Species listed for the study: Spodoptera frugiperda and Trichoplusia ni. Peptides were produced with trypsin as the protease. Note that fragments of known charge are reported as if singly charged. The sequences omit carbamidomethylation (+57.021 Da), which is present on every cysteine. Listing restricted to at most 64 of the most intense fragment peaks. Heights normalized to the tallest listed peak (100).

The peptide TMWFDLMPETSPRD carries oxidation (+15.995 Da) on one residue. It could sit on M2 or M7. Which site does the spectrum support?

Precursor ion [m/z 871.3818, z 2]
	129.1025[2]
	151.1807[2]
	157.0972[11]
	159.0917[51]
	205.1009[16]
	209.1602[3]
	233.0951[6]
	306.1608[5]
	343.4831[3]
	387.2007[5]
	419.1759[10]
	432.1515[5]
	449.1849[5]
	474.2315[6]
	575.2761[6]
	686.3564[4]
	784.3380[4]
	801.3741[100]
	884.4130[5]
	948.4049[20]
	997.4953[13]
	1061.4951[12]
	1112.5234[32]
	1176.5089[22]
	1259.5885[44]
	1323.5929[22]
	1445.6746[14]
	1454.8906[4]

Supporting ion data: y8 at 948.4049, y10 at 1176.5089 and y11 at 1323.5929. Fit: M7, not M2. Modification site M7, peptide TMWFDLM(ox)PETSPRD.

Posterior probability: 99%
Fragment assignments: 387.20 = y3, 474.23 = y4, 575.28 = y5, 801.37 = y7, 948.40 = y8, 1061.50 = y9, 1176.51 = y10, 1323.59 = y11, 233.10 = b2, 419.18 = b3, 784.34 = y7-17, 884.41 = y8-64, 997.50 = y9-64, 1112.52 = y10-64, 1259.59 = y11-64, 1445.67 = y12-64, 205.10 = a2, 449.18 = internal-WFD, 159.09 = imm(W)